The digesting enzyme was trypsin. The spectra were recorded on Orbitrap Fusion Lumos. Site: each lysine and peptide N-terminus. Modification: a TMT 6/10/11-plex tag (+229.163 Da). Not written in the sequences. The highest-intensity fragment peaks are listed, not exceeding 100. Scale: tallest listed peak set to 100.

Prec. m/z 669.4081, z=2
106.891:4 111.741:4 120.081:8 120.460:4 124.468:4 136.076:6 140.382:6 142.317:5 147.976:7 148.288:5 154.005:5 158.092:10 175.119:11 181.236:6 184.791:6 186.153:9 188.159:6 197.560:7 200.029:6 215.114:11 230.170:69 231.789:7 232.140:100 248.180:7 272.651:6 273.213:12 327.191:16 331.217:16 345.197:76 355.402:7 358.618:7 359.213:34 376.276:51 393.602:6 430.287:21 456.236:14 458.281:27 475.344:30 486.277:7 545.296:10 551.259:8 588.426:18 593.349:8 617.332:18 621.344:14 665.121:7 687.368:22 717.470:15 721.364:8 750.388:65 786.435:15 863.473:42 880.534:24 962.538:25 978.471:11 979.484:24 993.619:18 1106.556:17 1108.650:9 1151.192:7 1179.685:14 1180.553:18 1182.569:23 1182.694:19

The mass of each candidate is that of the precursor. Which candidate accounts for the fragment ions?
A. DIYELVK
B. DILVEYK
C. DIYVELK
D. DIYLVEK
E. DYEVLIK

Answer: A
b and y ions with a match: 12 for A, 6 for B, 8 for C, 8 for D and 4 for E.

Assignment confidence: firm
Ions assigned:
136.08: immonium Y
230.17: intact tag
345.20: b1
376.28: y1
430.29: a2
458.28: b2
475.34: y2
588.43: y3
593.35: a3
621.34: b3
717.47: y4
750.39: b4
863.47: b5
880.53: y5
962.54: b6
993.62: y6